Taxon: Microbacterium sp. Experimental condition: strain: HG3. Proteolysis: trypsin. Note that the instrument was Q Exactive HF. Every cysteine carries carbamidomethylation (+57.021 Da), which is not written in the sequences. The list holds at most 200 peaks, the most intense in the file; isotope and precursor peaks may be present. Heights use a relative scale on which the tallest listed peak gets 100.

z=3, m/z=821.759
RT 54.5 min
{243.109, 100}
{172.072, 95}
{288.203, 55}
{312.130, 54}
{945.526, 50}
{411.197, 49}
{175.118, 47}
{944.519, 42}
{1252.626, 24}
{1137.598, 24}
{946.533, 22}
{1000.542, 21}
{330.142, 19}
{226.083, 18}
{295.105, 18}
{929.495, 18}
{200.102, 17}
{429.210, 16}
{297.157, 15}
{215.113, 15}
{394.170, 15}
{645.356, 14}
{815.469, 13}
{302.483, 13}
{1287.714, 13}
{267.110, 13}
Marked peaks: {"175.118": "y1 +R", "288.203": "y2 +I", "645.356": "y5 +VEE", "815.469": "y7 +AV", "929.495": "y8 +N", "1000.542": "y9 +A", "1137.598": "y10 +H", "1252.626": "y11 +D", "172.072": "b2 +NG", "243.109": "b3 +A", "330.142": "b4 +S", "429.210": "b5 +V", "226.083": "b3-NH3", "312.130": "b4-H2O", "411.197": "b5-H2O", "215.113": "a3"}
ID: NGASVVVNDLNKDHANAVVEEIR
Posterior probability: 99%
Modified residues: none; Chemical formula: C103H171N33O37; Calculated monoisotopic mass: 2462.2514 Da; Explained intensity: 73%; Precursor neutral mass: 2462.255 Da